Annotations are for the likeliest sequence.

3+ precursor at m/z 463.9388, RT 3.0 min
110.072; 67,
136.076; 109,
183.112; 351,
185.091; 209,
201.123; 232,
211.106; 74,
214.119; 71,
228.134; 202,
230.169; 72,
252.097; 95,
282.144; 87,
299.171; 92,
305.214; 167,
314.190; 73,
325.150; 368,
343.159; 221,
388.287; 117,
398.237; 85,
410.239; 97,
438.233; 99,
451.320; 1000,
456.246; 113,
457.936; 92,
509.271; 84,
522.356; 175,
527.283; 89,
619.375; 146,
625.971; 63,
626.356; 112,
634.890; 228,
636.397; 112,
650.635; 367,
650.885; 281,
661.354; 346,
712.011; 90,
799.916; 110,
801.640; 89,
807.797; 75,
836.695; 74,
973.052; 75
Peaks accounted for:
201.123 → a2
211.106 → b2-18
214.119 → internal VN
228.134 → internal NL
299.171 → internal NLA
305.214 → intact tag
325.150 → b3-18
343.159 → b3
398.237 → internal VNLA
438.233 → b4-18
451.320 → y1
456.246 → b4
457.936 → precursor-18(3+)
509.271 → b5-18
522.356 → y2
527.283 → b5
619.375 → y3-17
626.356 → b6
636.397 → y3
Possible identities:
- EVNLAVQNAK(+304.21) - 99%
PTMs: a TMTpro tag on K10 | Elemental formula: C54[13C]7H105N15[15N]2O19 | Monoisotopic mass: 1388.7948 Da | Share of listed intensity explained: 53% | Bonds covered: 7 of 9 | Protein match: 4-trimethylaminobutyraldehyde dehydrogenase (ALDH9A1, P49189) | Location: 50-59 | Observed mass: 1388.795 Da | Residues whose order the peaks leave open: E1-N3

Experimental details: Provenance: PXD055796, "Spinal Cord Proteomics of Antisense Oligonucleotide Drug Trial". The sample under study is from Homo sapiens. Sample details: run type: fraction series; material: spinal cord tissue; extract: high-pH reversed-phase peptide fraction; fraction: 57. Protease used: trypsin. Precursors were fragmented using HCD; instrument: Orbitrap Astral.